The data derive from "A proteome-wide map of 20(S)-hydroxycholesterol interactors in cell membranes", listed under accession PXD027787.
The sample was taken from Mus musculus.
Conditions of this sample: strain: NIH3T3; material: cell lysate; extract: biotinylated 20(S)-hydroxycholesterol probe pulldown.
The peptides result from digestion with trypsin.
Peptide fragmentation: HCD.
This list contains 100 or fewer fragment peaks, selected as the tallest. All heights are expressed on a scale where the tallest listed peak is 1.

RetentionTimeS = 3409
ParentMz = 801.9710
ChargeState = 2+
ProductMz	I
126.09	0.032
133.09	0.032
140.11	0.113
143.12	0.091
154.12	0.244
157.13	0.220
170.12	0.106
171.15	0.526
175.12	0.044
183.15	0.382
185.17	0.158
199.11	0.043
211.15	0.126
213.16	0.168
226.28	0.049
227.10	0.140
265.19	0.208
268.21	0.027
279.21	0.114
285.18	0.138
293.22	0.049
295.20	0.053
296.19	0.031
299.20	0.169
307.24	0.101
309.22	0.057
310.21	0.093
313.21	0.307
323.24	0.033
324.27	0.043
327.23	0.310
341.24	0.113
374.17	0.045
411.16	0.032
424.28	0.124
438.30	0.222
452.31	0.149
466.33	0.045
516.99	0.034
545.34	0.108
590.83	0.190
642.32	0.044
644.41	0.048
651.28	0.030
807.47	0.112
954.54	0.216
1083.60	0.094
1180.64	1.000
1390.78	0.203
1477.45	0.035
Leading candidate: VLPIPEFYVGSILR - 0.90
Modifications: none; Chemical formula: C78H123N17O19; Mass error: +5.8 ppm; Intensity explained: 35%; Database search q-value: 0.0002; Source protein: Large ribosomal subunit protein bL19m (Mrpl19, Q9D338); Protein positions: 105-118; Measured neutral mass: 1601.927 Da; Stretches of unproven order: V1-L2, G10-L13
Identified fragments:
- y10, 1180.64
- y8, 954.54
- y12, 1390.78
- y10^2, 590.83
- b2, 213.16
- a2, 185.17
- y7, 807.47
- y5, 545.34
- y9, 1083.60
- b3, 310.21
- y6, 644.41
- int(PEF), 374.17
- y1, 175.12